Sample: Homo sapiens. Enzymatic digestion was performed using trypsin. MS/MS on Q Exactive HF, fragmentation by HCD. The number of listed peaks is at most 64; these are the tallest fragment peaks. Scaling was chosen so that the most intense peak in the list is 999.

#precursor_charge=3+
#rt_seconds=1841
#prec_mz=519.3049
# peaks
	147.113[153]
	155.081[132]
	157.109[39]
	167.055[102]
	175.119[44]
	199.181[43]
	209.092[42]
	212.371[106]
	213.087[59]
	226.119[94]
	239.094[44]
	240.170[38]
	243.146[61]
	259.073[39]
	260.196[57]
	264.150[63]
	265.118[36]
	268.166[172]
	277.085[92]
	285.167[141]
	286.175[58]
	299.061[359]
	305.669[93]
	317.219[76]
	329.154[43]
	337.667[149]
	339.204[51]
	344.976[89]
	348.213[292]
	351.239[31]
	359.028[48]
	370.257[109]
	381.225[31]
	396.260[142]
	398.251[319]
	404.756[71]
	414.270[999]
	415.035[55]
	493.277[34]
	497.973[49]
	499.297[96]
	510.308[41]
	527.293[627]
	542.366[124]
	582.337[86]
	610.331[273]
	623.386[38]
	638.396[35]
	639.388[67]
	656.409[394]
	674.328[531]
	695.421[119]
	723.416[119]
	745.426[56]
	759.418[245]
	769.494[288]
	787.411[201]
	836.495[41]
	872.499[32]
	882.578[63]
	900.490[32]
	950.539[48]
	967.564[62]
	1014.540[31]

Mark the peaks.
147.11 (y1), 155.08 (PG internal), 243.15 (NK internal), 259.07 (EM(ox)-18 internal), 260.20 (y2), 264.15 (b4^2), 268.17 (PGL internal), 277.09 (EM(ox) internal), 285.17 (b2), 317.22 (y3), 329.15 (b5-17^2), 337.67 (b5^2), 370.26 (a3), 381.23 (b3-17), 396.26 (y4-18), 398.25 (b3), 414.27 (y4), 497.97 (precursor-64^3), 499.30 (a4), 527.29 (b4), 542.37 (y5), 610.33 (b5-64), 639.39 (y6-17), 656.41 (y6), 674.33 (b5), 723.42 (b6-64), 759.42 (a6), 769.49 (y7), 787.41 (b6), 836.50 (b7-64), 872.50 (a7), 882.58 (y8), 900.49 (b7), 950.54 (b8-64), 1014.54 (b8)

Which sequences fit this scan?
{"RQLEM(ox)ILNKPGLK": "99%"}

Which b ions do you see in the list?
b2, b3, b4, b5, b6, b7 and b8.

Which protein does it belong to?
Aldo-keto reductase family 1 member C1 (AKR1C1, Q04828), residues 171 to 183 (shared; other genes: 2).